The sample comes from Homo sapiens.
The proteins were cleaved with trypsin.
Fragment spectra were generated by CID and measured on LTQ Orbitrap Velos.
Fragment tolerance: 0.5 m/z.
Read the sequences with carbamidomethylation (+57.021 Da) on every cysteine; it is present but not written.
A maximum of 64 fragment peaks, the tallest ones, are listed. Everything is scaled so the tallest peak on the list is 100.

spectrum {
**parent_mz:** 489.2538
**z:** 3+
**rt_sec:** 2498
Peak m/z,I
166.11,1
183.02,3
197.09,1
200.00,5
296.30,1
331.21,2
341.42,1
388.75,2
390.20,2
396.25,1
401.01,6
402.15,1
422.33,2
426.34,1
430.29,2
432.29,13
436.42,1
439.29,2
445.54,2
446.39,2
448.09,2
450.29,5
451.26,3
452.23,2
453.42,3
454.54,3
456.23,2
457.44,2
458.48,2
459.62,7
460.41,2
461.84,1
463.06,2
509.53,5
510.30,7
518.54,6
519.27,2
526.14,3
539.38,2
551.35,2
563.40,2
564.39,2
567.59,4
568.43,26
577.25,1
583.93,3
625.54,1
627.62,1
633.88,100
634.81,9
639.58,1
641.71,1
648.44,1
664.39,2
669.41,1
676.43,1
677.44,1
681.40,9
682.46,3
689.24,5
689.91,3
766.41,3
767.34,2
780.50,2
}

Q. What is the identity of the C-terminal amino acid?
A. R, that is, arginine.

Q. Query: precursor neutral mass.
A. Computed: 1464.740 Da. Method: (m/z − 1.00728) × 3.

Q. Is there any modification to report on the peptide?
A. Yes. Modification list: a heavy SILAC label on K10 and a heavy SILAC label on R12.

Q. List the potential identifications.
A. AQMVQEDLEK(+8)TR(+10) (very high, 99%)

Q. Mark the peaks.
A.
- 422.33: y3+
- 568.43: y9++
- 633.88: y10++
- 200.00: b2+
- 331.21: b3+

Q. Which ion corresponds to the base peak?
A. For m/z 633.88, the assignment is y10++: the last 10 residues (MVQEDLEKTR), charge 2+.